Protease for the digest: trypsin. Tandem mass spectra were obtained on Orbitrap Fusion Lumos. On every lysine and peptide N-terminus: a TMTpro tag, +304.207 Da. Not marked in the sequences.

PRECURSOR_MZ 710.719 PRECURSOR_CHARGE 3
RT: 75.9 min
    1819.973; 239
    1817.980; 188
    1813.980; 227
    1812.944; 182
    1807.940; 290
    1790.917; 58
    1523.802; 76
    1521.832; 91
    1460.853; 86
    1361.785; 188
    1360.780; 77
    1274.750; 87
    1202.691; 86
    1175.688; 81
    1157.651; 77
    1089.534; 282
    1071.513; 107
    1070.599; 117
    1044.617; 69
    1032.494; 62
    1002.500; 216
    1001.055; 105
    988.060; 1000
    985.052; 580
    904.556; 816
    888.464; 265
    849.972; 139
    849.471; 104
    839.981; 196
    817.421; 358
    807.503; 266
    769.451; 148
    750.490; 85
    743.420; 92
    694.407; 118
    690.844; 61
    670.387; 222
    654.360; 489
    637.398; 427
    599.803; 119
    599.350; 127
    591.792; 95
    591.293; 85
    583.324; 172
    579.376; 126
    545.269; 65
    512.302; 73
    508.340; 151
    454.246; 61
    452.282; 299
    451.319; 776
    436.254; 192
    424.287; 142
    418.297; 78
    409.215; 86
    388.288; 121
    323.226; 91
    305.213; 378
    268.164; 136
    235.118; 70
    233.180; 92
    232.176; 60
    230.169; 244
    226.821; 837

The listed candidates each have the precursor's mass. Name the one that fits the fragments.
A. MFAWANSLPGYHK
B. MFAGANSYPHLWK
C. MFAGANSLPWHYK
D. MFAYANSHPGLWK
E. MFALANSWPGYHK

Answer: D (MFAYANSHPGLWK).

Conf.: 99%
Ion assignments: 451.319 y1 | 637.398 y2 | 750.490 y3 | 807.503 y4 | 904.556 y5 | 436.254 b1 | 583.324 b2 | 654.360 b3 | 817.421 b4 | 888.464 b5 | 1002.500 b6 | 1089.534 b7 | 690.844 b10^2 | 268.164 int. PGL | 454.246 int. PGLW | 305.213 intact tag
Another precursor seems to contribute: FFAVSVNPIRNEK, 3+, precursor 710.42. Ions: 599.350 b2 | 670.387 b3 | 694.407 y3 | 769.451 b4 | 1360.780 y9